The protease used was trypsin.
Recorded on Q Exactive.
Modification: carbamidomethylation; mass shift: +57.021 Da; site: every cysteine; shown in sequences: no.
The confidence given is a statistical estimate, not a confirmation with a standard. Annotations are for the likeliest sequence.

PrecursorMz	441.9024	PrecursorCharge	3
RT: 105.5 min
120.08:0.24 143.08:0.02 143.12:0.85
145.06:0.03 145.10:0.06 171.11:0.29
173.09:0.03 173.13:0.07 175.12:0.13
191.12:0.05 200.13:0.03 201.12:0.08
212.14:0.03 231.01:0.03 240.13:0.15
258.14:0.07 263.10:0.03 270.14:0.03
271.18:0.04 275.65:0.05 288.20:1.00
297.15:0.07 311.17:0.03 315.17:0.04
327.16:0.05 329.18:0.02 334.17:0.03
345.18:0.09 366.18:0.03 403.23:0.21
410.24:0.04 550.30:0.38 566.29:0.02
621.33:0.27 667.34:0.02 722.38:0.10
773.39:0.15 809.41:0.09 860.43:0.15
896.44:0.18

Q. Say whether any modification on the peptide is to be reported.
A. The answer is no.

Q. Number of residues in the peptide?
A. 13 residues in total.

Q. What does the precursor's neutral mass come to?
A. M = (m/z − 1.00728) × 3 = 1322.685 Da.

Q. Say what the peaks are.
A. y1 (175.12); y2 (288.20); y3 (403.23); y4 (550.30); y4^2 (275.65); y5 (621.33); y5^2 (311.17); y6 (722.38); y7 (809.41); y8 (896.44); b2 (171.11); b4 (315.17); y2-NH3 (271.18); b4-H2O (297.15); b5-H2O (410.24); a2 (143.12); int GS (145.06); int TA-CO (145.10); int TA (173.09); int SI-CO (173.13); int SI (201.12); int GSI-H2O (240.13); int GSI (258.14); int FD (263.10); int GSIS (345.18); Imm-F (120.08)

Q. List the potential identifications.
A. AVGSISSTAFDIR
Confidence: almost certain
Close rivals: nothing close